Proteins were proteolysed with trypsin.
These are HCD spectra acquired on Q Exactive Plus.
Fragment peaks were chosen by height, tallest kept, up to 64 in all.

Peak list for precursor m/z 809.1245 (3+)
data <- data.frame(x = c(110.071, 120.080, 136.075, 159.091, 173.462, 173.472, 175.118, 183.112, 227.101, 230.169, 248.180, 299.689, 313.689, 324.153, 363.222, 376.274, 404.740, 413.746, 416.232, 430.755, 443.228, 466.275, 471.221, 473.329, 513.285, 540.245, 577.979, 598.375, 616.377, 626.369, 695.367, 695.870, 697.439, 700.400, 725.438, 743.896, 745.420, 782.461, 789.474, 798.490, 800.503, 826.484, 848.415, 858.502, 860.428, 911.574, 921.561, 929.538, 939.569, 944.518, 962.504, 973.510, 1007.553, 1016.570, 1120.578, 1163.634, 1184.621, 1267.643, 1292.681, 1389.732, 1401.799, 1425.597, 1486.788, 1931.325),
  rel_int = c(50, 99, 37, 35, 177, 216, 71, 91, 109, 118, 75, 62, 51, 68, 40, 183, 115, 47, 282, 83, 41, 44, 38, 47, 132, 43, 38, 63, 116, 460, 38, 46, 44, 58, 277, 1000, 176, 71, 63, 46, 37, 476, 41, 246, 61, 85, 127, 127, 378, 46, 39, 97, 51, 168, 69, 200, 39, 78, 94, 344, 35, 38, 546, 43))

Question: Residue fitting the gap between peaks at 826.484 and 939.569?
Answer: The two peaks differ by 113.085; this matches leucine or isoleucine (L/I), residue mass 113.084.

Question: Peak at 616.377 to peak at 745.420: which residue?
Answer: A difference of 129.043 is observed; it matches glutamate (E), residue mass 129.043.

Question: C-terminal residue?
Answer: Arginine, symbol R.

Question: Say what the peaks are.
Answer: y1 +R at 175.118; y5 at 616.377; y6 +E at 745.420; y7 +L at 858.502; y8 +A at 929.538; y9 +S at 1016.570; y10 +F at 1163.634; y11 +E at 1292.681; y12 +P at 1389.732; y12²⁺ at 695.367; y13 +P at 1486.788; y13²⁺ at 743.896; b2 +[+229.1629]-AD at 416.232; b3 +P at 513.285; b4 +I at 626.369; b5 +V at 725.438; b6 +T at 826.484; b7 +L at 939.569; y5-H2O²⁺ at 299.689; b7-H2O at 921.561; a4 at 598.375; a5 at 697.439; a6 at 798.490; a7 at 911.574; int(PE) at 227.101; int(PPE) at 324.153; int(PPEF) at 471.221; imm. F at 120.080; cleaved tag at 230.169; y12²⁺+i at 695.870

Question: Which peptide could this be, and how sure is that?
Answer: [+229.1629]-ADPIVTLPPEFSALESLLQR - near certain

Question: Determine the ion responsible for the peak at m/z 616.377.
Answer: m/z 616.377: y5, the last 5 residues (SLLQR), charge 1+.